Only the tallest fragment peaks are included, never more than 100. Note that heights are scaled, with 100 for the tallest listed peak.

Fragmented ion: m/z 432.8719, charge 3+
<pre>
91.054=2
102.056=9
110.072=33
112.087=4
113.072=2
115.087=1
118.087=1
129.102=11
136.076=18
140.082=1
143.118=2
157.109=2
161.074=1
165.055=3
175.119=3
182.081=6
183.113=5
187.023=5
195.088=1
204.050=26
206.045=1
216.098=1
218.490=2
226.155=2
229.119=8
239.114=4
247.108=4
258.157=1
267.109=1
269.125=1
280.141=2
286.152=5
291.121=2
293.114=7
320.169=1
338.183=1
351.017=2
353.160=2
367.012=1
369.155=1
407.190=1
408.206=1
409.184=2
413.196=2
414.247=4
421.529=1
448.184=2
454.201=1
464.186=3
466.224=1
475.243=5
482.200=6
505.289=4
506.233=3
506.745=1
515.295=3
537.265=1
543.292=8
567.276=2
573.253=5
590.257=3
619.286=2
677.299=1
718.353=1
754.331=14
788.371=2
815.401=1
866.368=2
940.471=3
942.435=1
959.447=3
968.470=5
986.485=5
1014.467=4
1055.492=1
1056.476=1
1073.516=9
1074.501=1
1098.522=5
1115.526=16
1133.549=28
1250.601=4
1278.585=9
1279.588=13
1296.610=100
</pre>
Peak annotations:
y(1) +Y 182.081
y(3) +HE 448.184
y(5) +AA 590.257
y(6) +K 718.353
y(7) +P 815.401
y(7) 2+ 408.206
b(2) +HT 239.114
b(3) +N 353.160
b(4) +E 482.200
b(9) 986.485
b(10) +E 1115.526
y(2)-H2O 293.114
b(4)-H2O 464.186
b(9)-H2O 968.470
internal-AAH 280.141
internal-AAHE 409.184
internal-PKAAH 505.289
imm. E 102.056
imm. H 110.072
imm. Y 136.076
Best candidate: HTNEPKAAHEY - secure
Mods: none
Formula: C56H81N17O19
Calculated monoisotopic mass: 1295.5895 Da
Matched intensity: 27%
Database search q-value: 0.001
Protein: Contactin-associated protein 1 (CNTNAP1, P78357)
Taxon: Homo sapiens
Observed mass: 1295.594 Da

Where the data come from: Sample organism: Homo sapiens. Sample details: extract: MHC class I immunoprecipitated peptides. A protease was not used on the sample before the peptides were measured. MS used: orbitrap.